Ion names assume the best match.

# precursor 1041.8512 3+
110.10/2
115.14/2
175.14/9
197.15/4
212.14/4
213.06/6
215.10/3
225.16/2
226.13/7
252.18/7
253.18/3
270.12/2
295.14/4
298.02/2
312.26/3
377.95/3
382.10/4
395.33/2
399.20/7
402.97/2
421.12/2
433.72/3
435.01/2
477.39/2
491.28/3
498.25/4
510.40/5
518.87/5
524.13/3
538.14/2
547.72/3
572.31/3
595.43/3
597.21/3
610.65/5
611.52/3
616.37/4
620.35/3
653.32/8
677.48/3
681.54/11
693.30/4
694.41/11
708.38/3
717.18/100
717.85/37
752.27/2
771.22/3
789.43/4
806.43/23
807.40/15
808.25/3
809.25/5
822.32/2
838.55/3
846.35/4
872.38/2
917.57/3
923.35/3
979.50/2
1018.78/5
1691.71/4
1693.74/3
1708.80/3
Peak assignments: 175.14: y1 +R, 312.26: y2 +H, 270.12: y5(2+) +GGL, 693.30: y7 +PG, 806.43: y8 +L, 1691.71: y16, 846.35: y16(2+), 399.20: b3 +ELR, 681.54: b6 +PQG, 498.25: b9(2+) +SAR, 717.18: b13(2+), 295.14: y2-NH3, 225.16: b2-H2O, 215.10: a2, 653.32: a6, 110.10: H immonium, 807.40: y8 M+1
ID: ELRPQGSARPQPDPNAEFDPDLPGGGLHR
Match probability: 0.90
Not ruled out: none in contention
Intensity explained: 51%
Neutral mass: 3122.532 Da

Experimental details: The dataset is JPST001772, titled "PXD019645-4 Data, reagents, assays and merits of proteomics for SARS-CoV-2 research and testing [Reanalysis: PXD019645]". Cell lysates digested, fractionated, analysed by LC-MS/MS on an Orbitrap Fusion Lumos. Enzymatic digestion was performed using trypsin. Recorded on Orbitrap Fusion Lumos. MS2 resolution: low (0.5 m/z tolerance).